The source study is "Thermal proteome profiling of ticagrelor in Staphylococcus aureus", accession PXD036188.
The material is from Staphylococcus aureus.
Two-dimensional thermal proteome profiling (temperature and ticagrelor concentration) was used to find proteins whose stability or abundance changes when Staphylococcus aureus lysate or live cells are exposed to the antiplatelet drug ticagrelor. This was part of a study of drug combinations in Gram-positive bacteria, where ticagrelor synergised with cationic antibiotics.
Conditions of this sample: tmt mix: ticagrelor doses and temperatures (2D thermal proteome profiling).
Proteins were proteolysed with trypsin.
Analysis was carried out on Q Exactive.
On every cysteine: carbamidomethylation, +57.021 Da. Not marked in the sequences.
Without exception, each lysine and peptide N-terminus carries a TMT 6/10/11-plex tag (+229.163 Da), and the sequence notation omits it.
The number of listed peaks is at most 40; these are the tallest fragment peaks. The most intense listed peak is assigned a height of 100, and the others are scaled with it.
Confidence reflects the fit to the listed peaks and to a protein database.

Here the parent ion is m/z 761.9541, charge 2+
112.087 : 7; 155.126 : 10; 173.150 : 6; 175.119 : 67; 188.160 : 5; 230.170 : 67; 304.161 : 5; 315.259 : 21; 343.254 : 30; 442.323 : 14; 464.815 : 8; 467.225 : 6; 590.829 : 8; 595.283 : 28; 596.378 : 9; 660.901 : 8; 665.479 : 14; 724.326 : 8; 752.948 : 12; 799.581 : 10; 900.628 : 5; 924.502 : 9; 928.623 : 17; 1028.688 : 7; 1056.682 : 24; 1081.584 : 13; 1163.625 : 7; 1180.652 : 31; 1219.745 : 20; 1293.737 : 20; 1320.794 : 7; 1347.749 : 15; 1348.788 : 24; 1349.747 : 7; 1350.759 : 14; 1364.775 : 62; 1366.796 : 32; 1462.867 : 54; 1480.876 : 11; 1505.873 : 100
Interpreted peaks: {"y1 +R": 175.119, "y2 +E": 304.161, "y3 +Y": 467.225, "y4 +Q": 595.283, "y5 +E": 724.326, "y6 +K": 1081.584, "y7 +V": 1180.652, "y7++": 590.829, "b1 +I": 343.254, "b2 +V": 442.323, "b3 +K": 799.581, "b4 +E": 928.623, "b4++": 464.815, "b5 +Q": 1056.682, "b6 +Y": 1219.745, "b7 +E": 1348.788, "y7-NH3": 1163.625, "a1": 315.259, "a4": 900.628, "a5": 1028.688, "a7": 1320.794, "p-H2O++": 752.948, "Imm-R-NH3": 112.087, "whole tag": 230.170}
Peptide matches:
- IVKEQYER (high, 99%)
PTMs: only the fixed ones; Theoretical neutral mass: 1521.8921 Da; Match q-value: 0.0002; Neutral mass: 1521.894 Da; Residues the ladder does not order: none